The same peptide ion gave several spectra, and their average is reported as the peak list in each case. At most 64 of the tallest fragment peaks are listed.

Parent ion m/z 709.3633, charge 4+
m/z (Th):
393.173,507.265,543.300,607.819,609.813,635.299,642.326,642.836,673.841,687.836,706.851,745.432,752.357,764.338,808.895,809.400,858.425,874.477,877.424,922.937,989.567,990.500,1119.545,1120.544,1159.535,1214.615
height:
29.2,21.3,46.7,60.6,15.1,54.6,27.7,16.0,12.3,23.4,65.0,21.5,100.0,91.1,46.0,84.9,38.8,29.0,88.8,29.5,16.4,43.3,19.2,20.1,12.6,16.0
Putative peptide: AVLHIHSVVEEC[+57.0215]EIVELIEEIDMK
ID confidence: high
Modifications: carbamidomethylation on C12
Molecular formula: C124H204N30O41S2
Calculated mass: 2833.4242 Da
Matched intensity: 78%
Stretches of unproven order: A1-E10, E20-I21, D22-K24
Fragment annotation: 752.36 -> b13²⁺ | 764.34 -> y6 | 877.42 -> y7 | 809.40 -> b14²⁺ M+1 | 607.82 -> b11²⁺ | 635.30 -> y5 | 543.30 -> b10²⁺ | 808.90 -> b14²⁺ | 990.50 -> y8 | 858.43 -> b15²⁺ | 922.94 -> b16²⁺ | 393.17 -> y3 | 687.84 -> b12²⁺ | 1120.54 -> y9 M+1 | 1119.55 -> y9 | 1214.62 -> b11 | 609.81 -> y10²⁺

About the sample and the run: Sample organism: Zea mays. MS2 fragmentation method: CID.